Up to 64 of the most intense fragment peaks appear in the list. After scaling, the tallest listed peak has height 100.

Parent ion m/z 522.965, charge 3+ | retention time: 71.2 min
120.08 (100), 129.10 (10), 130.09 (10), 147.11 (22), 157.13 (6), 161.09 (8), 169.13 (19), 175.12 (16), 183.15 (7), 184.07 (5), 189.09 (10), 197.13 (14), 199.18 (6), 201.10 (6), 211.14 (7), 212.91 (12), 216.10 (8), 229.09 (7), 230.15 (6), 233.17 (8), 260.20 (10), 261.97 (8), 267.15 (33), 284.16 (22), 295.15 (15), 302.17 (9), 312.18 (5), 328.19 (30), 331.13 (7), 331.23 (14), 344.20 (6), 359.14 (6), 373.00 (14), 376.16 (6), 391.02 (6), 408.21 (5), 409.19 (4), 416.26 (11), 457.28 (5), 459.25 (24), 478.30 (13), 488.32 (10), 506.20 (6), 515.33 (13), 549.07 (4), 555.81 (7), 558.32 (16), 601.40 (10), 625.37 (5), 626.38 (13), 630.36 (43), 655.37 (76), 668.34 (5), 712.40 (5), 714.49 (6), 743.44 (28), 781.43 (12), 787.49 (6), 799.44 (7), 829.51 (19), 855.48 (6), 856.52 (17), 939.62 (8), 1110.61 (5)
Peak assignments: [(120.08, "imm(F)"), (175.12, "y1"), (183.15, "a2"), (211.14, "b2"), (312.18, "y2"), (328.19, "y5++"), (344.20, "int(PVF)"), (457.28, "b4"), (459.25, "y3"), (555.81, "y10++"), (558.32, "y4"), (655.37, "y5"), (712.40, "b7"), (781.43, "b8-H2O"), (799.44, "b8"), (855.48, "y7"), (1110.61, "y10")]
ID: LPVFPSASLPVFHR
Reliability: confident, 99%
PTMs: none
Chemical formula: C76H115N19O17
Matched intensity: 38%
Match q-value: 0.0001
Species: Danio rerio
Neutral mass: 1565.873 Da
Stretches of unproven order: L1-P2, V3-F4, P5-A7

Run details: The material is from Danio rerio. Recorded for this sample: material: gastrointestinal tract. The protease used was trypsin. Acquisition details: instrument Q Exactive HF, fragmentation HCD.